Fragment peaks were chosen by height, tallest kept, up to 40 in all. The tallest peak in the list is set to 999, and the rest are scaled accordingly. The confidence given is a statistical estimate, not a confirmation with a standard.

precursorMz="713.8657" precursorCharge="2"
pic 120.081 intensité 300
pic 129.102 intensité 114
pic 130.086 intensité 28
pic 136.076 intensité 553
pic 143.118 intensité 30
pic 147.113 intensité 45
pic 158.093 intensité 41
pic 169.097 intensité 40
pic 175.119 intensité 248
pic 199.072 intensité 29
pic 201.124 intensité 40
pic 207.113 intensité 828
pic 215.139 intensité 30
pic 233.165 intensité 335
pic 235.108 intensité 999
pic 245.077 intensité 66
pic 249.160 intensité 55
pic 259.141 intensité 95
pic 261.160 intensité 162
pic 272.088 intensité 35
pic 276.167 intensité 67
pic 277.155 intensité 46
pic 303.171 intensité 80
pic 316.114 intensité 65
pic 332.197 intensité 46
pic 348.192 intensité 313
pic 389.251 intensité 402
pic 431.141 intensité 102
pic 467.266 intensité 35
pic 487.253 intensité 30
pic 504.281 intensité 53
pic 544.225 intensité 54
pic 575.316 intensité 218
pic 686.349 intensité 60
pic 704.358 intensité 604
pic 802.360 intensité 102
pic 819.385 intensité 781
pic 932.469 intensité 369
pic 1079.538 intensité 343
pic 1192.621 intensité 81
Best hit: AYIFIDEADITR
Estimated confidence: 99%
Formula: C65H99N15O21; Monoisotopic mass: 1425.7140 Da; Precursor error: +2.0 ppm; Order not shown by the fragments: A1-Y2
Assigned peaks: {"175.12": "y1+", "276.17": "y2+", "389.25": "y3+", "504.28": "y4+", "575.32": "y5+", "704.36": "y6+", "819.39": "y7+", "932.47": "y8+", "1079.54": "y9+", "1192.62": "y10+", "235.11": "b2+", "348.19": "b3+", "158.09": "y1-NH3+", "259.14": "y2-NH3+", "487.25": "y4-NH3+", "686.35": "y6-H2O+", "802.36": "y7-NH3+", "207.11": "a2+", "215.14": "internal IT", "233.17": "internal IF-CO", "245.08": "internal DE", "249.16": "internal YI-CO", "261.16": "internal IF", "277.16": "internal YI", "316.11": "internal DEA", "431.14": "internal DEAD", "120.08": "Imm-F", "136.08": "Imm-Y"}

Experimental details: Protease for the digest: trypsin. How were the spectra acquired? On Q Exactive, using HCD.